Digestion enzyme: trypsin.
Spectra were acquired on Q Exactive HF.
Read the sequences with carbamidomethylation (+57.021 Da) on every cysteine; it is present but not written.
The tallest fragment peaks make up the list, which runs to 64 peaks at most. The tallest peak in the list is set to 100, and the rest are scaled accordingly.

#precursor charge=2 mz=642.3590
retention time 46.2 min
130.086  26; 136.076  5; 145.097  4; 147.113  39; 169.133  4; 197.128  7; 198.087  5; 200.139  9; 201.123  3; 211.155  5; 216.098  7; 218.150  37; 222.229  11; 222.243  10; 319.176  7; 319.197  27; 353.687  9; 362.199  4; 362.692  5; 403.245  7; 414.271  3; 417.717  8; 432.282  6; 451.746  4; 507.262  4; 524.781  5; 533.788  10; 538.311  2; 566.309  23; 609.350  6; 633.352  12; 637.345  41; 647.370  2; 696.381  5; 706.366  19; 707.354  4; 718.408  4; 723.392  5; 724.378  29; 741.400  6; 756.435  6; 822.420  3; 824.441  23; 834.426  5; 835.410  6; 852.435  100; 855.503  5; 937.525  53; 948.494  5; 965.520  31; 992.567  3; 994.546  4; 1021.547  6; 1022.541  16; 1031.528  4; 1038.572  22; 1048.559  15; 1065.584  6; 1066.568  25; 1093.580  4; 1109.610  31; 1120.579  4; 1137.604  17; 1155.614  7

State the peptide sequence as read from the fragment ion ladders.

Given a precursor m/z of 642.3590 and a charge of 2+, the neutral mass equals 1282.703 Da.

y-ion series, C-terminus onward, starting at 19.018 (water plus a proton):
y1 147.113: +128.095 = K
y2 218.150: +71.037 = A
y3 319.197: +101.047 = T
y4 432.282: +113.085 = L/I
y6 647.370: +215.088 = a gap that could be N + T, or Q + S
y7 718.408: +71.038 = A
Last y -> MH+ (whole peptide): 565.30 = a gap that this step does not resolve

Start at 1.007 (a proton) and follow the b series from the N-terminus:
b(n) 403.245: +402.238 = a gap that this step does not resolve
b(n) 566.309: +163.064 = Y
b(n) 637.345: +71.036 = A
b(n) 724.378: +87.033 = S
b(n) 852.435: +128.057 = Q
b(n) 965.520: +113.085 = L/I
b(n) 1066.568: +101.048 = T
b(n) 1137.604: +71.036 = A
Subtracting water and the last b ion from MH+: 128.10 = K

Together the steps give {402.238}YASQLTAK, with each open stretch written as its mass. Leu and Ile weigh the same, so both are written L.

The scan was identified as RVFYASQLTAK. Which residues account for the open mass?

The gap of 402.238 is RVF, calculated 402.238.
Its calculated mass is 1282.703 Da, and the precursor gives 1282.703.

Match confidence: 99%
Peak labels:
852.435: b7
937.525: a8
637.345: b5
147.113: y1
218.150: y2
1109.610: a10
965.520: b8
724.378: b6
319.197: y3
130.086: y1-NH3
1066.568: b9
566.309: b4
824.441: a7
1038.572: a9
706.366: b6-H2O
1137.604: b10
1048.559: b9-H2O
633.352: prec-H2O^2+
533.788: b9^2+
353.687: b6-H2O^2+
200.139: y2-H2O
417.717: b7-H2O^2+
319.176: b5^2+
403.245: b3
216.098: int(SQ)
609.350: a5
432.282: y4
835.410: b7-NH3
696.381: a6
198.087: int(SQ-H2O)
834.426: b7-H2O
524.781: b9-H2O^2+
362.692: b6^2+
136.076: Y immonium
948.494: b8-NH3
707.354: b6-NH3
718.408: y7
1120.579: b10-NH3
201.123: y2-NH3
414.271: y4-H2O
538.311: a4
647.370: y6